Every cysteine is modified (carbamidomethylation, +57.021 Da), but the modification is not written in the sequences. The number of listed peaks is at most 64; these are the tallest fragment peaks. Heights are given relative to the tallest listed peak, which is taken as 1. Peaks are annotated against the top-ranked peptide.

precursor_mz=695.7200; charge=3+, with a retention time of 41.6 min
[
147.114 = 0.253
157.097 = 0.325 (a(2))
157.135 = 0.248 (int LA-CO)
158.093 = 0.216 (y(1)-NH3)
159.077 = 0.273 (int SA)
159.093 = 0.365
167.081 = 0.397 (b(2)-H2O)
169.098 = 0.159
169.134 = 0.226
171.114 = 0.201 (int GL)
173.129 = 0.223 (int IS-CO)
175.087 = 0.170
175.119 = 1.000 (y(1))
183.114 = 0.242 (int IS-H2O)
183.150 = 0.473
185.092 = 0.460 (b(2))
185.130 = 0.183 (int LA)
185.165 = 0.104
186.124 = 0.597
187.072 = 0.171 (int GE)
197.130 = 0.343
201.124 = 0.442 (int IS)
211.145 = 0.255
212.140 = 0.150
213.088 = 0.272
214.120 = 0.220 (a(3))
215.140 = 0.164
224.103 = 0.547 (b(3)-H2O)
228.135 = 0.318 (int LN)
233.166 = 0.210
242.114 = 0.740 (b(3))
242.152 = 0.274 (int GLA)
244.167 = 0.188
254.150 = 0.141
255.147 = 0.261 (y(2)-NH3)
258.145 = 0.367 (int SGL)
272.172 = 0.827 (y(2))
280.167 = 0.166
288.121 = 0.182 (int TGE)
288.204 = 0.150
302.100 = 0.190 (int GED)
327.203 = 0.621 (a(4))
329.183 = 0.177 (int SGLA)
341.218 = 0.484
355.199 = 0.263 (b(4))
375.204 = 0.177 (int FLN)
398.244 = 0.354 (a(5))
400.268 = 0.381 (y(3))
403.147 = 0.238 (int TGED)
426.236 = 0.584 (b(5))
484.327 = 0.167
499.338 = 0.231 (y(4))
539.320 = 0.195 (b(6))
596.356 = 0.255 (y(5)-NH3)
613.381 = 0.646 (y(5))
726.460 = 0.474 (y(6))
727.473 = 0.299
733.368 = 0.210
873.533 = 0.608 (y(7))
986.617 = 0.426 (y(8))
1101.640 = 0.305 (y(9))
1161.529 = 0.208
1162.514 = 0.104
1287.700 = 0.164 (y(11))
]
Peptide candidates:
1. PSGLAISATGEDLFLNVKPR (confidence 99%)
Modified residues: none; Formula: C93H153N25O29; Calculated mass: 2084.1266 Da; Precursor mass error: +5.5 ppm; Protein: Fibrocystin (PKHD1, P08F94); Neutral mass: 2084.138 Da

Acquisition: Species: Homo sapiens. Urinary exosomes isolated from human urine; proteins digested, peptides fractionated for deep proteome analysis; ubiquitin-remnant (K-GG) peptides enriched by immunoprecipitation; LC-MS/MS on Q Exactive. Sample details: material: urinary exosomes. Peptides were produced with trypsin as the protease. The peptide ions were fragmented by HCD.